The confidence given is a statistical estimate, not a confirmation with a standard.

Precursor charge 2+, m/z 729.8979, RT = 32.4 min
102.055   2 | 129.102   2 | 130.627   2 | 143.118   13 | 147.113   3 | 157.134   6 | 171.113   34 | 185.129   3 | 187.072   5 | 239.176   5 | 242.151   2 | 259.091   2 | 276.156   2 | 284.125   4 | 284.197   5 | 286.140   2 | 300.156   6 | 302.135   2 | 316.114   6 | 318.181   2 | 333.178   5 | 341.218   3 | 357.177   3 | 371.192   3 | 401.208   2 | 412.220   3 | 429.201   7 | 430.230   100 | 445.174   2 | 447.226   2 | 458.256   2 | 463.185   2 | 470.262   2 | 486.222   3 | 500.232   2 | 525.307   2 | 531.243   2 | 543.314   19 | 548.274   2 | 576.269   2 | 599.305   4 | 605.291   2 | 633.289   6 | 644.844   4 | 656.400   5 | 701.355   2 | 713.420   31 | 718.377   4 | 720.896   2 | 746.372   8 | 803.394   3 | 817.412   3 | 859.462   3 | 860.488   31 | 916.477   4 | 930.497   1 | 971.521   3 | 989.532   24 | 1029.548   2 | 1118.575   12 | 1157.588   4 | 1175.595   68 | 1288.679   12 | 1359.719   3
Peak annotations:
147.113 y1 +K
276.156 y2 +E
333.178 y3 +G
430.230 y4 +P
543.314 y5 +L
656.400 y6 +L
713.420 y7 +G
860.488 y8 +F
989.532 y9 +E
1118.575 y10 +E
1175.595 y11 +G
1288.679 y12 +I
644.844 y12++
1359.719 y13 +A
171.113 b2 +VA
284.197 b3 +I
341.218 b4 +G
470.262 b5 +E
599.305 b6 +E
746.372 b7 +F
803.394 b8 +G
916.477 b9 +L
129.102 y1-H2O
412.220 y4-H2O
525.307 y5-H2O
971.521 y9-H2O
1157.588 y11-H2O
143.118 a2
718.377 a7
720.896 p-H2O++
157.134 internal AI-CO
185.129 internal AI
187.072 internal GE
242.151 internal AIG
259.091 internal EE
284.125 internal PGE
300.156 internal IGE
316.114 internal GEE
318.181 internal FGL
371.192 internal AIGE
429.201 internal IGEE
447.226 internal EFGL
463.185 internal GEEF
102.055 imm E
Top hit: VAIGEEFGLLPGEK [99%]
Modifications: none
Formula: C67H107N15O21
Theoretical neutral mass: 1457.7766 Da
Error: +3.2 ppm
Neutral mass: 1457.781 Da
Order not fixed by the main ion series: none

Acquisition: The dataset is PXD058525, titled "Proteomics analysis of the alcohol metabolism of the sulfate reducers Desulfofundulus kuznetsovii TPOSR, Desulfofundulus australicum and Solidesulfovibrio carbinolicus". The sample: organism: Desulfofundulus kuznetsovii; strain: TPOSR; material: cells; genotype: wild type; treatment: electron donor: butanol; dose: 5 mM; medium: sulfate basal medium with cobalt and vitamin B12; time: mid-exponential phase; setting: 55 °C. Proteins were subjected to digestion with trypsin. MS2 spectra: HCD, acquired on Orbitrap Exploris 480.